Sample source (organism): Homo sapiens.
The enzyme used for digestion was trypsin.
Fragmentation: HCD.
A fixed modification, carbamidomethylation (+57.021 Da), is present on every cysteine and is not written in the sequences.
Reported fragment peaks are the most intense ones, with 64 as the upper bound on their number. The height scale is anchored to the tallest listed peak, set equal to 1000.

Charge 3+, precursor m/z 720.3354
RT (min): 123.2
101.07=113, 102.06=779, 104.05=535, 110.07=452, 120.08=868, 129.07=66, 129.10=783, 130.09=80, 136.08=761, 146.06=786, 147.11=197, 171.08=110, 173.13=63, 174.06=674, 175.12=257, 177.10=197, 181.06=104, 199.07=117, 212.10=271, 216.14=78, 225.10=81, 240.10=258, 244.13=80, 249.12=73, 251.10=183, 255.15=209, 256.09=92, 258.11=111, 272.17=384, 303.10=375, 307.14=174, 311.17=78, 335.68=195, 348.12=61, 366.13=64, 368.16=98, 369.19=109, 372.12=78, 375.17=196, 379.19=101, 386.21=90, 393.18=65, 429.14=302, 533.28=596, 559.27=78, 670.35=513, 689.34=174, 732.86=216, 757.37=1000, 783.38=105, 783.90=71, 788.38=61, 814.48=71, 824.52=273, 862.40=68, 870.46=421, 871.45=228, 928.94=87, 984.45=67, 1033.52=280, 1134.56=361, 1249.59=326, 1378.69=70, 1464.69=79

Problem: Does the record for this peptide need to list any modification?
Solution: Yes, the peptide carries acetylation on the N-terminus.

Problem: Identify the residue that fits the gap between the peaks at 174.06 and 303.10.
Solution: A difference of 129.04 is observed; it matches glutamate (E), residue mass 129.04.

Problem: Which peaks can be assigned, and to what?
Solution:
imm E	102.06
imm M	104.05
imm H	110.07
imm F	120.08
imm Y	136.08
a1	146.06
b1	174.06
y1	175.12
int. NP	212.10
int. SK	216.14
int. SH	225.10
int. FT	249.12
y2-NH3	255.15
y2	272.17
b2	303.10
y5++	335.68
y3-NH3	369.19
b3-H2O	372.12
y6++	379.19
y3	386.21
int. SGFT	393.18
b4-H2O	429.14
y4	533.28
y9-NH3++	559.27
y5	670.35
y11++	689.34
y12++	732.86
y6	757.37
y13++	783.38
y7	870.46
y16++	928.94
y17-H2O++	984.45
y8	1033.52
y9	1134.56
y10	1249.59

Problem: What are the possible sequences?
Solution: [Acetyl]-MESGFTSKDTYLSHFNPR, probability 99%

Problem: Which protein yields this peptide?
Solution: Nicotinamide N-methyltransferase (NNMT, P40261), residues 1 to 18.

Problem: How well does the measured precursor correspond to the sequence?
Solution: With a calculated m/z of 720.3336, the error comes to +2.5 ppm.